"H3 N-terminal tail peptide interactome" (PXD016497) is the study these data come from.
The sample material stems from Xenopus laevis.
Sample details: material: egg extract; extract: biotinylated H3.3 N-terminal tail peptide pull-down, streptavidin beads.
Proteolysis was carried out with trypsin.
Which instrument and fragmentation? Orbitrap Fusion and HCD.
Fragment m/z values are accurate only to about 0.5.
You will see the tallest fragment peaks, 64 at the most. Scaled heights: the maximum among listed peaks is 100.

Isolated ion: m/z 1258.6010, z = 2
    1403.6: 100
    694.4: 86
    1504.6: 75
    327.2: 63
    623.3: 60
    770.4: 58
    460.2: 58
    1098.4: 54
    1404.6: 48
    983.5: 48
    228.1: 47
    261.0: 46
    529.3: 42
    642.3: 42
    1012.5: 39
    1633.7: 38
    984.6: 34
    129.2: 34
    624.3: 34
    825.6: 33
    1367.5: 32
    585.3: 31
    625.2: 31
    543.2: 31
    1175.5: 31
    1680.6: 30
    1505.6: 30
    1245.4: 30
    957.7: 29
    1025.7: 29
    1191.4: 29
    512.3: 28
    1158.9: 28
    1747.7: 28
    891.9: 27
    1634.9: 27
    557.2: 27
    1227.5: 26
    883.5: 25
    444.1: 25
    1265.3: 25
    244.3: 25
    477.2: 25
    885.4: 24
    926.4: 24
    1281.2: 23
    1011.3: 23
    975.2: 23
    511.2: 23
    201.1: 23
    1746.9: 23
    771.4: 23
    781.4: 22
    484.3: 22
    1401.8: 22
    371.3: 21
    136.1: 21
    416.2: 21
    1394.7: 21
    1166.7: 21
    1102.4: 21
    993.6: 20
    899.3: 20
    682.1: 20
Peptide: LNVSDLQLETGTFDGTMAYAQNK
Match confidence: 99%
Modified residues: none
Chemical formula: C108H170N28O39S
Mass error: -1.0 ppm
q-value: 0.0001
Neutral mass: 2515.187 Da
Stretches of unproven order: L1-N2, S4-D5, G11-T12, A20-Q21, N22-K23
Assignments:
y13: 1403.6
y6: 694.4
y14: 1504.6
b3: 327.2
y5: 623.3
b7: 770.4
y4: 460.2
y10: 1098.4
y13 13C: 1404.6
y9: 983.5
b2: 228.1
y2: 261.0
b5: 529.3
b6: 642.3
b9: 1012.5
y15: 1633.7
y9 13C: 984.6
y7: 825.6
y14 13C: 1505.6
y11: 1245.4
b5-NH3: 512.3
y16 13C: 1747.7
y15 13C: 1634.9
y11-H2O: 1227.5
b8: 883.5
y8: 926.4
b5-H2O: 511.2
y16: 1746.9
b7 13C: 771.4
y3-H2O: 371.3
imm. Y: 136.1